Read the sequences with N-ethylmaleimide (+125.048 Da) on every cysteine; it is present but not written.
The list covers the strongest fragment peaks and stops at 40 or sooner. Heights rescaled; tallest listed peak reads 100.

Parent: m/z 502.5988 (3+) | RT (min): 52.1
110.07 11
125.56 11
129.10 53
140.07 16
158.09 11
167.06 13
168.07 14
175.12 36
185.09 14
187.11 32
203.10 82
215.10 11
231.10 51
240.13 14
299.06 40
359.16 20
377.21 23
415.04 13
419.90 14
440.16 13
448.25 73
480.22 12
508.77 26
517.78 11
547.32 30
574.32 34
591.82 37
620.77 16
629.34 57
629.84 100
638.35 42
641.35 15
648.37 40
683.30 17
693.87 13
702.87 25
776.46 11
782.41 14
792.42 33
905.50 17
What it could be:
  TEQLEEKTVATTR: firm
Modified residues: none
Formula: C62H108N18O25
Monoisotopic mass: 1504.7733 Da
Matched intensity: 63%
Backbone bonds with an ion: 11 of 12
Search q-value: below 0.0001
Measured neutral mass: 1504.775 Da
Order taken from the database: none
Fragment annotation: y1-NH3 = 158.09, y1 = 175.12, a2 = 203.10, b2 = 231.10, b3 = 359.16, y3 = 377.21, y4 = 448.25, y9-H2O^2 = 508.77, y9^2 = 517.78, y5 = 547.32, y10^2 = 574.32, y11-H2O^2 = 629.34, y11-NH3^2 = 629.84, y11^2 = 638.35, y6 = 648.37, y12-H2O^2 = 693.87, y12^2 = 702.87, y7 = 776.46, y8 = 905.50

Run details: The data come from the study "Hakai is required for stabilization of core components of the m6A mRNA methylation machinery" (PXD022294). Sample from Drosophila melanogaster. Recorded for this sample: strain: S2R+; material: cells; genotype: control knockdown (lacZ dsRNA). Digest: trypsin. Spectra from Q Exactive Plus, fragmentation method HCD.